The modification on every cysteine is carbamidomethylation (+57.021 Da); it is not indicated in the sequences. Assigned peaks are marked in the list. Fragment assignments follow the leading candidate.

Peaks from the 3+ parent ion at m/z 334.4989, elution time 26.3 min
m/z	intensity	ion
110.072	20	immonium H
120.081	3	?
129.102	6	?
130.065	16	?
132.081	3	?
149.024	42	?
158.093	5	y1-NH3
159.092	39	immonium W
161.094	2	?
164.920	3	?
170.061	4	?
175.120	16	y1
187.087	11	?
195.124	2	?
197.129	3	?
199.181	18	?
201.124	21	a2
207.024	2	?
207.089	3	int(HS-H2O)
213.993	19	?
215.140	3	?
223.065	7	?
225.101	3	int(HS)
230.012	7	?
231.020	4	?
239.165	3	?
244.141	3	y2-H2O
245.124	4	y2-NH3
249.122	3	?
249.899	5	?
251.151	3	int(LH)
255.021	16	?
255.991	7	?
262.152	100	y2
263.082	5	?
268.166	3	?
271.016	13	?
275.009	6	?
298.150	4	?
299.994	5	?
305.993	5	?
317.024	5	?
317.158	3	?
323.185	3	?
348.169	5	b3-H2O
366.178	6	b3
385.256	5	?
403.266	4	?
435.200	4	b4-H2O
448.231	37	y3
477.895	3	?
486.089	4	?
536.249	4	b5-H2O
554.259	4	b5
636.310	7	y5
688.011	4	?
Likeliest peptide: DLHSTWSR - 95%
Modified residues: none
Molecular formula: C43H64N14O14
Backbone bonds with an ion: 4 of 7
Taxon: Homo sapiens

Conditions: Taxonomy: Homo sapiens. Cleaved with trypsin. Frag. method: HCD.